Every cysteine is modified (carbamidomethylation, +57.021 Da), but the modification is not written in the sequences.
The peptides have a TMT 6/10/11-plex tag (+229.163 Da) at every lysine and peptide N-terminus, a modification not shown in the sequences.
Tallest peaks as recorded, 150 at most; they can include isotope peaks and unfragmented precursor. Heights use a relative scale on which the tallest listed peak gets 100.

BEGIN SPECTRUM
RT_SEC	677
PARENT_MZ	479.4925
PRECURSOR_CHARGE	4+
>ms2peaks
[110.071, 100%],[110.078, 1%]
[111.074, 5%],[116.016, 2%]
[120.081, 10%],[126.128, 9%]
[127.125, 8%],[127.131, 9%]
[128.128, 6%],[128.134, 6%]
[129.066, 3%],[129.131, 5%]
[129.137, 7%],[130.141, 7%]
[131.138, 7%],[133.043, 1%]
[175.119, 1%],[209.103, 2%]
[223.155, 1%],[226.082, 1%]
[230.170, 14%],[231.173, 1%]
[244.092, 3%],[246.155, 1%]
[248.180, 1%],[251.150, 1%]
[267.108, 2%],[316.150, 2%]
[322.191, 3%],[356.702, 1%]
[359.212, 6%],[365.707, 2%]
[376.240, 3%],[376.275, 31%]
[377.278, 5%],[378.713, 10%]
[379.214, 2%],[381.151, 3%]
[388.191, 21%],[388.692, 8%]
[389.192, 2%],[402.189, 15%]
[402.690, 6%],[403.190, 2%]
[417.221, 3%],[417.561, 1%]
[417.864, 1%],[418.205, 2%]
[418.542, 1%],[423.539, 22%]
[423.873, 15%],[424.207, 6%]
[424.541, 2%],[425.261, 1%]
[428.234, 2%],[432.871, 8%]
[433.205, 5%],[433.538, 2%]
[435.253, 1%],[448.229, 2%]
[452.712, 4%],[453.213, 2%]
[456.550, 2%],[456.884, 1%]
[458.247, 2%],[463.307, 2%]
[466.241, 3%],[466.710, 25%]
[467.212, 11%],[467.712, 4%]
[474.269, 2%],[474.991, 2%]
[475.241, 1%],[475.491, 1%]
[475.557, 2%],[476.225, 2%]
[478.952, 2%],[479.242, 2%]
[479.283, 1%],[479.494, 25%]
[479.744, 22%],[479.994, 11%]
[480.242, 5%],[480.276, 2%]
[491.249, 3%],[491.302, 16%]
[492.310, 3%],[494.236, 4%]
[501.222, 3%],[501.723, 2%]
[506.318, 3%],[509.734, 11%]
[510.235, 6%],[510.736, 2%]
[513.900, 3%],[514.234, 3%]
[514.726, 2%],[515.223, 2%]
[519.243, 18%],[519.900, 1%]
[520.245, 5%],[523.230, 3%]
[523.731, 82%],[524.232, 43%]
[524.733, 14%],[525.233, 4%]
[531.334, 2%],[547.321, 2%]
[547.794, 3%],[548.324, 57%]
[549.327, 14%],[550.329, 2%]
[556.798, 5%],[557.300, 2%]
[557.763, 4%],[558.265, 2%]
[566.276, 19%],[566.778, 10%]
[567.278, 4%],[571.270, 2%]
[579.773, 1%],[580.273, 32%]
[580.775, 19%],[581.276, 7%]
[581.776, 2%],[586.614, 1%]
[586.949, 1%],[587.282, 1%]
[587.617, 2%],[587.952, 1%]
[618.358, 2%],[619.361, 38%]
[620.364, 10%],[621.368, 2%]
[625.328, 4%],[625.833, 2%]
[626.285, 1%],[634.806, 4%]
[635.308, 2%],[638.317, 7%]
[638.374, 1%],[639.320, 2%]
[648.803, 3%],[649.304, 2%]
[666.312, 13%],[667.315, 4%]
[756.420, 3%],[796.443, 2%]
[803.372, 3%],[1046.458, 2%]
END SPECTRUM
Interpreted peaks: imm. H (110.071), imm. H iso1 (111.074), imm. F (120.081), reporter (126.128), reporter (127.125), reporter (127.131), reporter (128.128), reporter (128.134), int AG (129.066), reporter (129.131), reporter (129.137), reporter (130.141), reporter (131.138), imm. C(cam) (133.043), int HA (209.103), int LH-CO (223.155), int EN-H2O (226.082), intact tag (230.170), intact tag iso1 (231.173), int EN (244.092), y_2++ (246.155), int LH (251.150), int HE (267.108), b_1 (359.212), y_1 (376.275), y_1 iso1 (377.278), y_5++ (378.713), y_5++ iso1 (379.214), int HEN (381.151), b_4++ (402.189), b_4++ iso1 (402.690), b_4++ iso2 (403.190), y_9+++ (417.221), b_8+++ (432.871), b_8+++ iso1 (433.205), b_8+++ iso2 (433.538), y_6++ (435.253), b_9+++ (456.550), b_9+++ iso1 (456.884), y_10+++ (466.241), b_5++ (466.710), b_5++ iso1 (467.212), b_5++ iso2 (467.712), p-H2O++++ (474.991), p-NH3++++ (475.241), p-NH3++++ iso1 (475.491), b_10+++ (475.557), p++++ (479.494), p++++ iso1 (479.744), p++++ iso2 (479.994), p++++ iso3 (480.242), a_2 (491.249), y_2 (491.302), y_2 iso1 (492.310), int HENL (494.236), b_11+++ (513.900), b_11+++ iso1 (514.234), b_6-H2O++ (514.726), b_6-H2O++ iso1 (515.223), b_2 (519.243), b_2 iso1 (520.245), b_6++ (523.731), b_6++ iso1 (524.232), b_6++ iso2 (524.733), b_6++ iso3 (525.233), y_8-H2O++ (547.794), y_3 (548.324), y_3 iso1 (549.327), y_3 iso2 (550.329), y_8++ (556.798), y_8++ iso1 (557.300), b_7-H2O++ (571.270), b_7++ (580.273), b_7++ iso1 (580.775), b_7++ iso2 (581.276), b_7++ iso3 (581.776), y_4 (619.361), y_4 iso1 (620.364), y_4 iso2 (621.368), y_9++ (625.328), y_9++ iso1 (625.833), a_3 (638.317), a_3 iso1 (639.320), b_8++ (648.803), b_8++ iso1 (649.304), b_3 (666.312), b_3 iso1 (667.315), y_5 (756.420), b_4 (803.372), b_6 (1046.458)
Hits: {"ECFHENLHAGDK": "confident, 99%"}
Molecular formula: C77[13C]8H129N21[15N]2O25S
Bonds covered: 11 of 11
Protein match: GOLD domain-containing protein (CTHT_0058050, G0SCQ4)
Precursor neutral mass: 1913.941 Da

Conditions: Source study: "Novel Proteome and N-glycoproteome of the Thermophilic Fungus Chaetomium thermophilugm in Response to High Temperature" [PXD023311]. The sample under study is from Thermochaetoides thermophila. Conditions of this sample: strain: CGMCC 3.17990; material: mycelium; medium: CCM medium; time: 3 days growth; temperature: 30, 50 and 55 °C mixed in one TMT set; fraction: 8. The protein sample was treated with trypsin for digestion. Peptides were fragmented with HCD and the spectra were recorded on Q Exactive Plus.